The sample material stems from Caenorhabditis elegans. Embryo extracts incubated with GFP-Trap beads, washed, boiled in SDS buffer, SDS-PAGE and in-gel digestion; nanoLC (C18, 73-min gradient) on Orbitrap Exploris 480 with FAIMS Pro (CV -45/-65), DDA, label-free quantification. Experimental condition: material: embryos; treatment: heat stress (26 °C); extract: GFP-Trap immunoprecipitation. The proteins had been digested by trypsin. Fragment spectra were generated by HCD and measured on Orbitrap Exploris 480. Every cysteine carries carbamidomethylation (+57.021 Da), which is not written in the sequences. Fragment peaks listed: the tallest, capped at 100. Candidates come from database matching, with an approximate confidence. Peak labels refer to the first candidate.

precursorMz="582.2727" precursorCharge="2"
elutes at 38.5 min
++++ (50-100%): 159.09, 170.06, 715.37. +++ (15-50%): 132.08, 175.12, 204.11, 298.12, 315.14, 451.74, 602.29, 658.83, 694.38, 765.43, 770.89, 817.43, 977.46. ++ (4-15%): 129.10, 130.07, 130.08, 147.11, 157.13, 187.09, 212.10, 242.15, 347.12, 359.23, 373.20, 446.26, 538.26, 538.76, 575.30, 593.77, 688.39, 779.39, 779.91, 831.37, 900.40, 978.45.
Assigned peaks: y1 +K = 147.11; y4 +DAI = 446.26; y5 +E = 575.30; y6 +L = 688.39; y7 +E = 817.43; y8 +C = 977.46; b2 +WC = 347.12; y1-H2O = 129.10; y1-NH3 = 130.08; imm W = 159.09
Hits:
1. WCELEDAIK (99%)
Mass error: -1.7 ppm
Matched intensity: 27%
Species: Caenorhabditis elegans